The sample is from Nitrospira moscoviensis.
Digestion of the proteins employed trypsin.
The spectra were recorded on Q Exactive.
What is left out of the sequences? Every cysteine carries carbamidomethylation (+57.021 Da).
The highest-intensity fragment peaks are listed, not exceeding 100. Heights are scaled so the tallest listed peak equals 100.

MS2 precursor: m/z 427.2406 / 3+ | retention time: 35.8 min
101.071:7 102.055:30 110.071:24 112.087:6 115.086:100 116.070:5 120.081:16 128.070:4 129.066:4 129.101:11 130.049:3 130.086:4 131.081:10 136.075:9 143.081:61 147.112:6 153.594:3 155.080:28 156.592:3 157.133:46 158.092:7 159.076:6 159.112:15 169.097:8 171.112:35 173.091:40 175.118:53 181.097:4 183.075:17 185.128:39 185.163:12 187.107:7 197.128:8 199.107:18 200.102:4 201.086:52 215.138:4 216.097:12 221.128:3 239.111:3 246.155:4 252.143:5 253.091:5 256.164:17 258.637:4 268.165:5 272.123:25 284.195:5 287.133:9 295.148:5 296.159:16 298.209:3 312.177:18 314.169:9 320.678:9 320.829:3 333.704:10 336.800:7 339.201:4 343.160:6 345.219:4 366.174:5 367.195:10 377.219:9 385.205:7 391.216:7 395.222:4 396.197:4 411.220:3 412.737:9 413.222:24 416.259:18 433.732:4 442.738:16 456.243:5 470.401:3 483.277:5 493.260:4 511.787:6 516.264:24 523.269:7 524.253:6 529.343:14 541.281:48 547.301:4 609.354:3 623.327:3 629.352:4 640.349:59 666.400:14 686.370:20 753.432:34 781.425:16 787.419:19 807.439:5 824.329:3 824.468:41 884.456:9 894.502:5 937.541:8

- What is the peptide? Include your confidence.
  AAEALALVQTHR [almost certain]

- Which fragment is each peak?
  immonium Q: 101.071
immonium E: 102.055
immonium H: 110.071
immonium R-NH3: 112.087
a2: 115.086
b2: 143.081
y2++: 156.592
AL-CO internal: 157.133
y1-NH3: 158.092
AE-CO internal: 173.091
y1: 175.118
AE-H2O internal: 183.075
AL internal: 185.128
AE internal: 201.086
TH internal: 239.111
ALA internal: 256.164
b3: 272.123
ALV internal: 284.195
y2-NH3: 295.148
EAL-H2O internal: 296.159
LAL internal: 298.209
y2: 312.177
EAL internal: 314.169
y5++: 320.678
b4: 343.160
y6++: 377.219
AEAL internal: 385.205
y3-NH3: 396.197
y7++: 412.737
y3: 413.222
b5: 456.243
y4-H2O: 523.269
y4-NH3: 524.253
y4: 541.281
y5-NH3: 623.327
y5: 640.349
y6: 753.432
y7-NH3: 807.439
y7: 824.468
Likely interfering peptide: VSAGAIDHIAVAR/3 at m/z 427.24, with b2 187.107, y2 246.155, y4 416.259, y5 529.343, y6 666.400, y7 781.425